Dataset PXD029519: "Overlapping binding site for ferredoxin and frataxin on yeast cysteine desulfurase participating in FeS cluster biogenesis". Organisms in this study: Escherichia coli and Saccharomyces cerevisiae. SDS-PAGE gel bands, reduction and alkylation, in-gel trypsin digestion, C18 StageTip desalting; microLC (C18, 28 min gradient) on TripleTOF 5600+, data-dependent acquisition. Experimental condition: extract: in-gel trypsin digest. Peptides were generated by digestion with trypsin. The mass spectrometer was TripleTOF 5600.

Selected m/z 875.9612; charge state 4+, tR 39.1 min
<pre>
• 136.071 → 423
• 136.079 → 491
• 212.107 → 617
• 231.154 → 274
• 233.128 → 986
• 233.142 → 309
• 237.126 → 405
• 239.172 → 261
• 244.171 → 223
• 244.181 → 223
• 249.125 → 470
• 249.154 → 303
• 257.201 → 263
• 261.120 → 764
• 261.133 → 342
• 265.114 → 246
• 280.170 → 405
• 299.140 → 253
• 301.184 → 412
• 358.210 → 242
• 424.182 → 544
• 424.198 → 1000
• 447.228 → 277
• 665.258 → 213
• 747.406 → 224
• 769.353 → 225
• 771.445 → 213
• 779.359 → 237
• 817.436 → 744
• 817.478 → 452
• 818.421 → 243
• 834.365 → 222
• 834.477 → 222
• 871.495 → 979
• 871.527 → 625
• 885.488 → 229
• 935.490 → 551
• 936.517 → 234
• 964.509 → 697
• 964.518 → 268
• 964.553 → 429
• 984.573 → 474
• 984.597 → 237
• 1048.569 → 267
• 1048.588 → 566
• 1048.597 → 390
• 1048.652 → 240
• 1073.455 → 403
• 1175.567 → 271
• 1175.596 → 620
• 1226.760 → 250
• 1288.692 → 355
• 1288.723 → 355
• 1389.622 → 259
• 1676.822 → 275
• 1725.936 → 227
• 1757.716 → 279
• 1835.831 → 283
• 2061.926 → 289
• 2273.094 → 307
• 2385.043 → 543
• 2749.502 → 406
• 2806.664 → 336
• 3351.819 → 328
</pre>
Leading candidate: KFELGLEFPNLPYYIDGDVK(+114.03)LTQSM(+15.99)AIIR - low, 40%; else none of these - low, 60%
Ion assignments: {"817.436": "b7", "818.421": "b20+++", "871.495": "y8-CH4SO", "935.490": "y8", "936.517": "a8", "964.518": "b8", "984.573": "y9-CH4SO", "1048.588": "y9", "1175.596": "b10", "1288.692": "b11", "1676.822": "y14", "1725.936": "y15-CH4SO"}